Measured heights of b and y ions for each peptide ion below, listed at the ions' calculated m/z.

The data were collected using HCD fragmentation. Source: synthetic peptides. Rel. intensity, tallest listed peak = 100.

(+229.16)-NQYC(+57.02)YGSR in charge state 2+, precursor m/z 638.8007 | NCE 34
175.119 : 74.0 y1; 262.151 : 8.0 y2; 319.172 : 16.0 y3; 344.213 : 58.0 b1;
472.272 : 65.0 b2; 482.236 : 19.0 y4; 635.335 : 73.0 b3; 642.266 : 22.0 y5;
795.366 : 100.0 b4; 805.330 : 38.0 y6; 933.388 : 37.0 y7; 958.429 : 47.0 b5;
1015.451 : 34.0 b6; 1102.483 : 46.0 b7

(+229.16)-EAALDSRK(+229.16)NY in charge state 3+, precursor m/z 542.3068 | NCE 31
359.213 : 2.0 b1; 430.250 : 2.0 b2; 448.761 : 100.0 y5++; 501.287 : 4.0 b3;
614.371 : 3.0 b4; 633.854 : 2.0 y9++; 653.382 : 2.0 y3; 729.398 : 44.0 b5

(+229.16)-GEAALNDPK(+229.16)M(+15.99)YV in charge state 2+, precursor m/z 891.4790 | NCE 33
287.192 : 4.0 b1; 416.234 : 16.0 b2; 487.271 : 9.0 b3; 558.308 : 14.0 b4;
671.393 : 12.0 b5; 677.890 : 16.0 b9++; 751.408 : 5.0 b10++; 785.443 : 9.0 y4;
832.940 : 6.0 b11++; 900.462 : 100.0 b7; 997.515 : 3.0 b8; 1111.566 : 3.0 y7;
1224.650 : 2.0 y8; 1295.687 : 2.0 y9; 1366.724 : 2.0 y10

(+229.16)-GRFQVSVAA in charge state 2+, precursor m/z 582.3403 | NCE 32
161.092 : 21.0 y2; 260.160 : 3.0 y3; 359.714 : 7.0 b4++; 409.248 : 7.0 b5++;
443.293 : 2.0 b2; 452.764 : 48.0 b6++; 502.298 : 83.0 b7++; 537.817 : 100.0 b8++;
590.361 : 2.0 b3; 718.420 : 2.0 b4; 817.488 : 3.0 b5; 904.520 : 7.0 b6;
1003.589 : 7.0 b7

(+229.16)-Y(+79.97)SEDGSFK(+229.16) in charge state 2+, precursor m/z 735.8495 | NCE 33
376.276 : 41.0 y1; 473.200 : 27.0 b1; 523.344 : 18.0 y2; 560.232 : 7.0 b2;
610.376 : 6.0 y3; 667.398 : 100.0 y4; 689.274 : 14.0 b3; 782.425 : 19.0 y5;
804.301 : 87.0 b4; 861.323 : 7.0 b5; 911.467 : 5.0 y6; 948.355 : 6.0 b6;
998.499 : 19.0 y7; 1095.423 : 5.0 b7

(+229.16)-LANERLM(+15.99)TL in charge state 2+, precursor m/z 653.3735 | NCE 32
132.102 : 7.0 y1; 233.150 : 54.0 y2; 343.254 : 100.0 b1; 380.185 : 11.0 y3;
407.243 : 77.0 b5++; 414.291 : 39.0 b2; 463.785 : 17.0 b6++; 528.334 : 29.0 b3;
537.302 : 26.0 b7++; 587.826 : 31.0 b8++; 649.370 : 23.0 y5; 657.377 : 54.0 b4;
778.413 : 4.0 y6; 813.478 : 5.0 b5; 892.456 : 9.0 y7; 963.493 : 26.0 y8;
1073.598 : 7.0 b7

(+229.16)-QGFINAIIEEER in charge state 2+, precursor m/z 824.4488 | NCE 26
175.119 : 77.0 y1; 304.162 : 100.0 y2; 358.229 : 76.0 b1; 415.250 : 15.0 b2;
433.204 : 39.0 y3; 562.247 : 7.0 y4; 562.319 : 27.0 b3; 675.403 : 20.0 b4;
788.415 : 18.0 y6; 789.446 : 22.0 b5; 859.452 : 9.0 y7; 860.483 : 31.0 b6;
973.567 : 50.0 b7; 1215.693 : 28.0 b9; 1233.647 : 9.0 y10; 1290.669 : 48.0 y11;
1344.736 : 48.0 b10; 1473.779 : 35.0 b11

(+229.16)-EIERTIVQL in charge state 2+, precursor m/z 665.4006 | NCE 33
132.102 : 3.0 y1; 260.160 : 14.0 y2; 359.213 : 29.0 b1; 379.224 : 10.0 b4++;
429.748 : 8.0 b5++; 472.297 : 17.0 b2; 486.290 : 12.0 b6++; 535.824 : 30.0 b7++;
599.853 : 100.0 b8++; 601.339 : 13.0 b3; 729.462 : 10.0 y6; 858.488 : 10.0 b5;
971.572 : 26.0 b6; 1070.641 : 9.0 b7

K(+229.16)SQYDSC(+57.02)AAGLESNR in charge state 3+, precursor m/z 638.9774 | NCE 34
175.119 : 16.0 y1; 289.162 : 3.0 y2; 368.713 : 5.0 b4++; 376.194 : 22.0 y3;
426.227 : 10.0 b5++; 445.297 : 19.0 b2; 469.743 : 10.0 b6++; 505.237 : 36.0 y4;
549.758 : 4.0 b7++; 573.356 : 54.0 b3; 585.277 : 8.0 b8++; 618.321 : 26.0 y5;
620.795 : 7.0 b9++; 649.306 : 4.0 b10++; 675.342 : 100.0 y6; 736.419 : 13.0 b4;
746.379 : 85.0 y7; 817.416 : 54.0 y8; 851.446 : 22.0 b5; 938.478 : 8.0 b6;
977.447 : 20.0 y9; 1064.479 : 16.0 y10; 1179.506 : 6.0 y11; 1342.569 : 3.0 y12

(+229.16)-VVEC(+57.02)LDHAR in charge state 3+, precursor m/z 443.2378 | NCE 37
175.119 : 43.0 y1; 192.111 : 24.0 y3++; 246.156 : 33.0 y2; 249.625 : 8.0 y4++;
306.167 : 4.0 y5++; 329.239 : 80.0 b1; 383.215 : 98.0 y3; 386.182 : 3.0 y6++;
428.307 : 89.0 b2; 498.242 : 63.0 y4; 500.237 : 1.0 y8++; 557.350 : 100.0 b3;
611.326 : 23.0 y5; 717.380 : 30.0 b4; 771.357 : 12.0 y6; 830.464 : 2.0 b5;
900.399 : 5.0 y7; 945.491 : 7.0 b6; 999.468 : 4.0 y8

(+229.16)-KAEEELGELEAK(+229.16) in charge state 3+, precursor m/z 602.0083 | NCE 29
279.676 : 4.0 b3++; 376.276 : 57.0 y1; 408.719 : 8.0 b5++; 429.302 : 6.0 b2;
447.313 : 80.0 y2; 465.261 : 21.0 b6++; 493.771 : 20.0 b7++; 558.293 : 54.0 b8++;
576.355 : 100.0 y3; 614.835 : 31.0 b9++; 679.356 : 8.0 b10++; 687.387 : 18.0 b4;
689.440 : 44.0 y4; 816.430 : 34.0 b5; 818.482 : 9.0 y5; 875.504 : 37.0 y6;
929.514 : 19.0 b6; 986.536 : 6.0 b7; 1115.578 : 19.0 b8